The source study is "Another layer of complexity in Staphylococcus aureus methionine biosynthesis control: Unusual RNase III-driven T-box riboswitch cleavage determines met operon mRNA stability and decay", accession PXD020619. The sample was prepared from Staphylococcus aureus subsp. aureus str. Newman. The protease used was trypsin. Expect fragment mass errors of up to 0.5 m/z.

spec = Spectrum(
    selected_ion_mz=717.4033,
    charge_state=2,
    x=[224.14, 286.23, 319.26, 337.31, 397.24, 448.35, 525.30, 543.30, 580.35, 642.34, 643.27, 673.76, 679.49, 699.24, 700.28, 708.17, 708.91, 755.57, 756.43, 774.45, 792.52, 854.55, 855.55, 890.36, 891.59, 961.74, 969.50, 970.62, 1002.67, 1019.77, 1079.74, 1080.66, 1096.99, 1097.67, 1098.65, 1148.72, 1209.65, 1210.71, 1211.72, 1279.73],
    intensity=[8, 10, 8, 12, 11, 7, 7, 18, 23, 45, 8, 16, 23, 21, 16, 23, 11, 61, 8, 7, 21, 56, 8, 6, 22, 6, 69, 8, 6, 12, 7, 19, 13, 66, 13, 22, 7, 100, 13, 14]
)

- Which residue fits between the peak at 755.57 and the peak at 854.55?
  The gap is 98.98, which matches valine (V), residue mass 99.07.

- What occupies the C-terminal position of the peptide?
  K = lysine.

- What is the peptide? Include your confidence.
    SK(+8)LQDVIVQEMK(+8), probability 0.99

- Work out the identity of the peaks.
  b2 = 224.14; y2 = 286.23; b3-H2O = 319.26; b3 = 337.31; y3-H2O = 397.24; b4-NH3 = 448.35; y4-H2O = 525.30; y4 = 543.30; b5 = 580.35; y5 = 642.34; y5 iso1 = 643.27; b6 = 679.49; y6 = 755.57; y6 iso1 = 756.43; b7-H2O = 774.45; b7 = 792.52; y7 = 854.55; y7 iso1 = 855.55; b8 = 891.59; y8 = 969.50; y8 iso1 = 970.62; b9-NH3 = 1002.67; b9 = 1019.77; y9-H2O = 1079.74; y9-NH3 = 1080.66; y9 = 1097.67; y9 iso1 = 1098.65; b10 = 1148.72; y10 = 1210.71; y10 iso1 = 1211.72; b11 = 1279.73